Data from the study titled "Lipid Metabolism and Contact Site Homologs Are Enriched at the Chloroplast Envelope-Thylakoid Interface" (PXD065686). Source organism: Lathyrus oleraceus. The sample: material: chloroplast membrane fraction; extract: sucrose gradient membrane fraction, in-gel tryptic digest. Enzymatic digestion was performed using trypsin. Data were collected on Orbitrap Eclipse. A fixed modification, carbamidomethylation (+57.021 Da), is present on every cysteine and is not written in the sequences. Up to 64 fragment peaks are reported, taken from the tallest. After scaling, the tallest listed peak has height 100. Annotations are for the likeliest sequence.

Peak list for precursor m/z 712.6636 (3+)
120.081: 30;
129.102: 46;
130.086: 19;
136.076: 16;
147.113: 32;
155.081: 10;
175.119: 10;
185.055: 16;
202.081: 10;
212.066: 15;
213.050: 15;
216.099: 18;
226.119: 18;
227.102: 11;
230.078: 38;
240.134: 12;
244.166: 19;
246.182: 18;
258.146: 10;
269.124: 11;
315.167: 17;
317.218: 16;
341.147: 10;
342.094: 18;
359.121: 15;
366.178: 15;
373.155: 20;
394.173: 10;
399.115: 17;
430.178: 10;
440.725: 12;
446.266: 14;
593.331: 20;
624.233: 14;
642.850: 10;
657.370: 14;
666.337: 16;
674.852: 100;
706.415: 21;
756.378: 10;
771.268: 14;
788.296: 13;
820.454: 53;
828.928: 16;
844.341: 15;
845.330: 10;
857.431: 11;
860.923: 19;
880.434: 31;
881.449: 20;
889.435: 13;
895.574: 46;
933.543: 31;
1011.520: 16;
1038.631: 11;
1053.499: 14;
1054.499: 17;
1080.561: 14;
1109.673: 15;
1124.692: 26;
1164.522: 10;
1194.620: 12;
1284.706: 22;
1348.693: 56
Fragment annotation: 120.081 is immonium F | 129.102 is y1-H2O | 130.086 is y1-NH3 | 147.113 is y1 | 155.081 is internal-GP | 202.081 is a2 | 212.066 is b2-H2O | 213.050 is b2-NH3 | 226.119 is internal-GPA | 230.078 is b2 | 246.182 is y2 | 269.124 is internal-PGN | 317.218 is y3 | 342.094 is b3-NH3 | 359.121 is b3 | 373.155 is internal-PAGM[Oxidation] | 399.115 is b4-NH3 | 446.266 is y4 | 593.331 is y5 | 624.233 is b7-NH3 | 642.850 is y12-CH4SO(2+) | 666.337 is y12-NH3(2+) | 674.852 is y12(2+) | 706.415 is y6 | 771.268 is b8-NH3 | 788.296 is b8 | 820.454 is y7 | 828.928 is y16-CH4SO(2+) | 857.431 is y17-CH4SO(2+) | 860.923 is y16(2+) | 880.434 is y17-H2O(2+) | 889.435 is y17(2+) | 933.543 is y8 | 1194.620 is y10 | 1348.693 is y12
Rank 1: DNEGPAGM[Oxidation]PGNM[Oxidation]LNLFEAVK
Confidence: high
Mods: oxidation on M8 and oxidation on M12 | Calculated mass: 2134.9663 Da | Mass error: +1.2 ppm | Bond coverage: 13 of 19 | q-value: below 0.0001 | Observed mass: 2134.969 Da